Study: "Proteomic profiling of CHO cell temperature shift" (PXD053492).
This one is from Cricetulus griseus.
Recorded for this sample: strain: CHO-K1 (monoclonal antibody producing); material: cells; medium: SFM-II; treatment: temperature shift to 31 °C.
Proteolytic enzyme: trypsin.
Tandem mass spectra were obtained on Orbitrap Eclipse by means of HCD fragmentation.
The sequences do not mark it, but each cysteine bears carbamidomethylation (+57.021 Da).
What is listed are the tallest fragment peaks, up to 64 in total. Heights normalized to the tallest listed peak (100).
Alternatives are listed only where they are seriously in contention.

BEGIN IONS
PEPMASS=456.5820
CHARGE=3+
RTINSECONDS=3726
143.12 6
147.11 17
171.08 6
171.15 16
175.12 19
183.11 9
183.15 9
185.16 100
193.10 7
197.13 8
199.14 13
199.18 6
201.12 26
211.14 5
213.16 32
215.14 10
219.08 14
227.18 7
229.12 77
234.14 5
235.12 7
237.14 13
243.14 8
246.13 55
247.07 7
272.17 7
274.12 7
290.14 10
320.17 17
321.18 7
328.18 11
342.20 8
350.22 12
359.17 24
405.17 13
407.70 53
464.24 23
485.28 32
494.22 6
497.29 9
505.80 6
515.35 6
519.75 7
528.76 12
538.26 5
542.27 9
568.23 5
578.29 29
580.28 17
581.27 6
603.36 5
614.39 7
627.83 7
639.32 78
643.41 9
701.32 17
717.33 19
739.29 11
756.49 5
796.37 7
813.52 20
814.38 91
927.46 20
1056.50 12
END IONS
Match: LVVELPHCVSSK
Certainty: 99%
Could also be: none
Modifications: only the fixed ones
Calculated monoisotopic mass: 1366.7279 Da
Intensity explained: 58%
Residues whose order the peaks leave open: C8-V9
What each peak is:
147.11,y(1)
234.14,y(2)
321.18,y(3)
580.28,y(5)
717.33,y(6)
359.17,y(6)^2
814.38,y(7)
407.70,y(7)^2
927.46,y(8)
464.24,y(8)^2
1056.50,y(9)
528.76,y(9)^2
578.29,y(10)^2
627.83,y(11)^2
213.16,b(2)
796.37,y(7)-H2O
519.75,y(9)-H2O^2
185.16,a(2)
171.15,int VV-CO
183.15,int LP-CO
199.14,int VV
201.12,int VE-CO
211.14,int LP
229.12,int VE
235.12,int PH
328.18,int VVE
342.20,int VEL